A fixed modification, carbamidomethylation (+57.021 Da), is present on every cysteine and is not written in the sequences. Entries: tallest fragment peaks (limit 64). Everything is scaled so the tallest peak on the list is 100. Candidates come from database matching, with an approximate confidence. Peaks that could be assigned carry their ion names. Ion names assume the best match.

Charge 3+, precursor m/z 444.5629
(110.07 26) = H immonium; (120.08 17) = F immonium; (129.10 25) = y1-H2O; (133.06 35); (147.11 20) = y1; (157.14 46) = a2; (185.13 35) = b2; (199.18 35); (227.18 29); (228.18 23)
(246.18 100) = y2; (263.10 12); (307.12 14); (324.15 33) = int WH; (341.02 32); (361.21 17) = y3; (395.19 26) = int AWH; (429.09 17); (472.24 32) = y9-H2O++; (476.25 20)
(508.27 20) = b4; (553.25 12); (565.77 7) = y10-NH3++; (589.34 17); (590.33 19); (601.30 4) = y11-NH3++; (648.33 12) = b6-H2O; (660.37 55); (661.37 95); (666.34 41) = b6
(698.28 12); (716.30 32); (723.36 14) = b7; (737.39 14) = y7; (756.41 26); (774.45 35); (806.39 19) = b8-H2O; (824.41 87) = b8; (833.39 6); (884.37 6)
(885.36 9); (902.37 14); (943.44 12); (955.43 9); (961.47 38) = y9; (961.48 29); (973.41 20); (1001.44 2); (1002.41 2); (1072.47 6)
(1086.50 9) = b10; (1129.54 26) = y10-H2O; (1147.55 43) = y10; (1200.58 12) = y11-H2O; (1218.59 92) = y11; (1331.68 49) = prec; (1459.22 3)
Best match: LAWHSAGTFDVK
Certainty: almost certain, 99%
Not ruled out: none found
Elemental formula: C62H90N16O17; Calculated mass: 1330.6670 Da; Share of listed intensity explained: 58%; Protein: L-ascorbate peroxidase (LOC101497640, A0A1S2YJZ0); Protein positions: 39-50; Organism: Cicer arietinum; Measured neutral mass: 1330.667 Da

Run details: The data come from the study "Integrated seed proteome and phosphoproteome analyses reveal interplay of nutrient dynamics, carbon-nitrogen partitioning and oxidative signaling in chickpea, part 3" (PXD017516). Derived from Cicer arietinum. The peptides come from proteins digested with trypsin. These spectra were measured on TripleTOF 6600.